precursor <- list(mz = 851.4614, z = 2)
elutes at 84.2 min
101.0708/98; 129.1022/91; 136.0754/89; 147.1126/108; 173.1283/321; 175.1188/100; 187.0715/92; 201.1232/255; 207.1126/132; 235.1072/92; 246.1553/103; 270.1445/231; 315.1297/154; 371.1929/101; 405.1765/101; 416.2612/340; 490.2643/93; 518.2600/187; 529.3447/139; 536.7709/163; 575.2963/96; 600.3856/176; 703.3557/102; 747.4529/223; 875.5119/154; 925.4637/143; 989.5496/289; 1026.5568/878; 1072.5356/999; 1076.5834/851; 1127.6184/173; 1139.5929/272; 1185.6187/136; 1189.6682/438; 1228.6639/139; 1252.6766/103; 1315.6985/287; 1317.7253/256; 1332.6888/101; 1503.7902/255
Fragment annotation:
| m/z | ion |
|---|---|
| 147.1126 | y1 |
| 703.3557 | y6 |
| 1026.5568 | y9 |
| 1228.6639 | y11 |
| 1315.6985 | y12 |
| 201.1232 | b2 |
| 575.2963 | b6 |
| 1127.6184 | b11 |
| 129.1022 | y1-H2O |
| 270.1445 | b3-H2O |
| 173.1283 | a2 |
| 101.0708 | Imm-Q |
Rank 1: LSSVSTTPLLQAWNGK
Probability correct: 99%
Modifications: none; Elemental formula: C76H124N20O24; Precursor error: -0.9 ppm; Matched intensity: 31%; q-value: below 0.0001; Neutral mass: 1700.908 Da; Order taken from the database: L1-S2, S3-V4, P8-L10, A12-G15
Probably co-isolated: TVGEQLSNQFAIGLAR/2 at m/z 852.46, with y1 175.1188, y2 246.1553, y4 416.2612, y5 529.3447, y6 600.3856, y7 747.4529, y8 875.5119, y9 989.5496, y10 1076.5834, y11 1189.6682, y12 1317.7253, y14 1503.7902

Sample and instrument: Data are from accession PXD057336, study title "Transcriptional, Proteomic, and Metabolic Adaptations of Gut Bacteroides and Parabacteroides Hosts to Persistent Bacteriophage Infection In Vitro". The enzyme used for digestion was trypsin. MS instrument: Orbitrap Exploris 480 | fragmentation: HCD.